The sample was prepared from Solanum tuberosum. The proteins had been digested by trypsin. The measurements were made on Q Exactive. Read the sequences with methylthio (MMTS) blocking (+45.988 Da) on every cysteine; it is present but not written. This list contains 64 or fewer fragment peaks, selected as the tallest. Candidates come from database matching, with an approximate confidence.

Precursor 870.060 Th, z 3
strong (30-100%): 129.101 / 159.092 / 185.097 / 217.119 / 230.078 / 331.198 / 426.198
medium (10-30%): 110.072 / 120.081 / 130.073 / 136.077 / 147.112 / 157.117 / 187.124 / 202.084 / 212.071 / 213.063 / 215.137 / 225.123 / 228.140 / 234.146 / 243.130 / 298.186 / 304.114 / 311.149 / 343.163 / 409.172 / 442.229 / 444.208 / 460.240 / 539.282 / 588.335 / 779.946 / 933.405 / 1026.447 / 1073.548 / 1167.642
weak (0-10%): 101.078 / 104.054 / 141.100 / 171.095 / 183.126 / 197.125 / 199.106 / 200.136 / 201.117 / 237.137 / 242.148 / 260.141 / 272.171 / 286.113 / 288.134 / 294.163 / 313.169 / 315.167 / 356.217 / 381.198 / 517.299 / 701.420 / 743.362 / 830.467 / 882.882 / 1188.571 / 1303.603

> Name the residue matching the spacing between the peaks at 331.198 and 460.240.
Gap of 129.042 observed, consistent with residue mass 129.043 for glutamate (E).

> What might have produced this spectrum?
{"DNLTLWTSDMQDDGADEIKEPSK": "99%"}

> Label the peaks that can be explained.
  104.054 Imm-M
  129.101 y1-H2O
  147.112 y1
  159.092 Imm-W
  202.084 a2
  215.137 internal LT
  217.119 y2-NH3
  230.078 b2
  234.146 y2
  260.141 internal WT-CO
  288.134 internal WT
  304.114 internal TSD
  315.167 a3
  331.198 y3
  343.163 b3
  426.198 b4-H2O
  442.229 y4-H2O
  444.208 b4
  460.240 y4
  539.282 b5-H2O
  588.335 y5
  701.420 y6
  743.362 b6
  830.467 y7
  882.882 y16 2+
  933.405 y17 2+
  1026.447 y18 2+
  1073.548 y10
  1188.571 y11
  1303.603 y12

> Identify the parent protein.
14-3-3-like protein RA215 (Q43643), residues 228 to 250; it is shared, with other genes numbering 1.

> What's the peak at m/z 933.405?
m/z 933.405 is y17 2+: the last 17 residues (TSDMQDDGADEIKEPSK), charge 2+.

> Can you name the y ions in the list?
y1, y2, y3, y4, y5, y6, y7, y10, y11, y12, y16, y17 and y18.